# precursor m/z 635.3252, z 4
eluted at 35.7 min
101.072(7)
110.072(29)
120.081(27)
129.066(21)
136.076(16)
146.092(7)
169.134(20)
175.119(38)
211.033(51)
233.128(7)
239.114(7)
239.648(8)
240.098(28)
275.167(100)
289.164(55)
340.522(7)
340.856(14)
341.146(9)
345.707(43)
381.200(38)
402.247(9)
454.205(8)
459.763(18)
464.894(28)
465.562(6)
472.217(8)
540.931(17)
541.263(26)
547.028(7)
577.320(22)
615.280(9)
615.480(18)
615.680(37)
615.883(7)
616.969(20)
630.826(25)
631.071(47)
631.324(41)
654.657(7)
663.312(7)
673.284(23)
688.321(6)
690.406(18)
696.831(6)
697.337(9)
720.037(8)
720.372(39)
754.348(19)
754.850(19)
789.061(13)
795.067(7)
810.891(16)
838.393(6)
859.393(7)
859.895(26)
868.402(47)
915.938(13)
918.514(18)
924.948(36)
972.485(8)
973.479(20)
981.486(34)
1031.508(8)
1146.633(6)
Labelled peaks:
175.119 y(1)
239.648 y(3)++
340.522 y(7)+++
696.831 y(10)++
464.894 y(10)+++
754.348 y(11)++
810.891 y(12)++
540.931 y(12)+++
868.402 y(13)++
924.948 y(14)++
616.969 y(14)+++
981.486 y(15)++
654.657 y(15)+++
720.037 y(17)+++
381.200 b(3)
577.320 b(5)
289.164 b(5)++
690.406 b(6)
345.707 b(6)++
402.247 b(7)++
918.514 b(8)
459.763 b(8)++
1146.633 b(10)
688.321 y(10)-NH3++
859.393 y(13)-H2O++
859.895 y(13)-NH3++
915.938 y(14)-H2O++
972.485 y(15)-H2O++
630.826 precursor-H2O++++
631.071 precursor-NH3++++
101.072 imm Q
110.072 imm H
120.081 imm F
541.263 y(12)+++ iso1
631.324 precursor-NH3++++ iso1
697.337 y(10)++ iso1
754.850 y(11)++ iso1
Proposed sequence: RSHPVIIDLDEEDRQQEFRR [99%]
Mods: none
Monoisotopic mass: 2537.2735 Da
Error: -0.7 ppm
Intensity explained: 62%
Species: Homo sapiens
Neutral mass: 2537.272 Da
Order taken from the database: R1-H3, P4-V5, E11-D13, R14-E17, F18-R19

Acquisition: The origin of the sample is Homo sapiens. Sample conditions: strain: U2OS; material: cells; method: Q Exactive HF; fraction: F3. For digestion, trypsin was used. Which fragmentation method? HCD.